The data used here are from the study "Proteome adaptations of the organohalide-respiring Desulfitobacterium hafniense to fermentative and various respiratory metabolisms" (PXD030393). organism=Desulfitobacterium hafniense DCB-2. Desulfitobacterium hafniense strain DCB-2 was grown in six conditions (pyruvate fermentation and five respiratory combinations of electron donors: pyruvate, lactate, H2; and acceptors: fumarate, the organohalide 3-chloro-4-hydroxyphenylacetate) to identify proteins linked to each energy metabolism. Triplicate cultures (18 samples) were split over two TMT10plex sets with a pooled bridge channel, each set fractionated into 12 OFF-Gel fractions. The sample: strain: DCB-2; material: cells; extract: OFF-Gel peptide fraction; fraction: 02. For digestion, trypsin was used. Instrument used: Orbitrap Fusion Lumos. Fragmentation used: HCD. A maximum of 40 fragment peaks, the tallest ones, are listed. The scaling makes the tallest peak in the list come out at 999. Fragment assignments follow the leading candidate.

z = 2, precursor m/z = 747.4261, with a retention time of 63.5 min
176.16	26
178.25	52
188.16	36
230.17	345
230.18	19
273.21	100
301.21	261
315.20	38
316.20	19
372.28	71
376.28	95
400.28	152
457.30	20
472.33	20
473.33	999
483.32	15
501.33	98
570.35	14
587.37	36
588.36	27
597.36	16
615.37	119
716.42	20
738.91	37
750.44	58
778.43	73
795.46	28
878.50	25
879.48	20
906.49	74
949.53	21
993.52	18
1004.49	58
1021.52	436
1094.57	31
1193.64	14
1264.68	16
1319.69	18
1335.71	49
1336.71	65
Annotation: 230.17 is whole tag, 273.21 is a1, 301.21 is b1, 372.28 is a2, 376.28 is y1, 400.28 is b2, 473.33 is y2, 483.32 is b3-18, 501.33 is b3, 570.35 is y3-18, 587.37 is a4, 588.36 is y3, 597.36 is b4-18, 615.37 is b4, 716.42 is y4, 738.91 is precursor-17(2+), 750.44 is a5, 778.43 is b5, 878.50 is a6, 879.48 is y5, 906.49 is b6, 993.52 is y6, 1004.49 is b7-17, 1021.52 is b7, 1094.57 is y7, 1193.64 is y8
Top candidate: [TMT6plex]-AVTNYQDPK[TMT6plex]
Match probability: 99%
Chemical formula: C61[13C]8H110N14[15N]2O20
Intensity explained: 88%
Cleavages seen: 8 of 8
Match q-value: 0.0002
From protein: Pyridoxal 5'-phosphate synthase subunit PdxS (pdxS, B8FZR3)
Precursor neutral mass: 1492.838 Da